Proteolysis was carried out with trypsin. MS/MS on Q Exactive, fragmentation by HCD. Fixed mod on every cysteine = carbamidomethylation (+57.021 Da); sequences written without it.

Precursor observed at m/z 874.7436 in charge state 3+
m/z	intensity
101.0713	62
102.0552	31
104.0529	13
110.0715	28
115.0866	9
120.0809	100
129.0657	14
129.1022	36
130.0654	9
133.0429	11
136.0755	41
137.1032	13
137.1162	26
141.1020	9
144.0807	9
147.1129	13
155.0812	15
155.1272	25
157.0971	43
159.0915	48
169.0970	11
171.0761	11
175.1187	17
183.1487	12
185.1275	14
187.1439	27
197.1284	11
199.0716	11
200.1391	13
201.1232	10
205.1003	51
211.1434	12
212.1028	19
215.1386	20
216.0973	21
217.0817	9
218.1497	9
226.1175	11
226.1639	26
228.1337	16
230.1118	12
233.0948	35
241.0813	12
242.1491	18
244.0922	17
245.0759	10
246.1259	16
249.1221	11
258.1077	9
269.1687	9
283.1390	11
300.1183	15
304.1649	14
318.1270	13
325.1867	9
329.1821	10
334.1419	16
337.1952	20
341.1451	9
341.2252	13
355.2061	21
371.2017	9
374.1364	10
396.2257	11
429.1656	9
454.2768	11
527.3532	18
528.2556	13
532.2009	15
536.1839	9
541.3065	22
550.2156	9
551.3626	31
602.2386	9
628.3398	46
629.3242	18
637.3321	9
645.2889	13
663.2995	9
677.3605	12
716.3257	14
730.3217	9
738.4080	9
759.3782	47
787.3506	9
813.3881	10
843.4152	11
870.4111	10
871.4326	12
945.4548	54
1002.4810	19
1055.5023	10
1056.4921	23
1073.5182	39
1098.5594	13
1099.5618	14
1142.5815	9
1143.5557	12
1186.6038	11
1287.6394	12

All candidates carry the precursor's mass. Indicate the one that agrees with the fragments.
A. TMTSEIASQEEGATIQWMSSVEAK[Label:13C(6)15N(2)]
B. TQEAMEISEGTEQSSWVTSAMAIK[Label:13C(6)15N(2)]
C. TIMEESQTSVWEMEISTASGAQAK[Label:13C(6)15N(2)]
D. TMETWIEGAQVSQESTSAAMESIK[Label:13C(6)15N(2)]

Choice A, TMTSEIASQEEGATIQWMSSVEAK[Label:13C(6)15N(2)].

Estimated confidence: near certain
Annotation: 155.13 y1, 226.16 y2, 355.21 y3, 454.28 y4, 541.31 y5, 628.34 y6, 759.38 y7, 945.45 y8, 1073.52 y9, 1186.60 y10, 1287.64 y11, 233.09 b2, 334.14 b3, 550.22 b5, 663.30 b6, 137.12 y1-H2O, 337.20 y3-H2O, 1055.50 y9-H2O, 1056.49 y9-NH3, 528.26 y9-H2O++, 532.20 b5-H2O, 645.29 b6-H2O, 716.33 b7-H2O, 205.10 a2, 212.10 internal GAT-H2O, 230.11 internal GAT, 258.11 internal EGA, 300.12 internal TSE-H2O, 318.13 internal TSE, 101.07 imm(Q), 102.06 imm(E), 104.05 imm(M), 159.09 imm(W)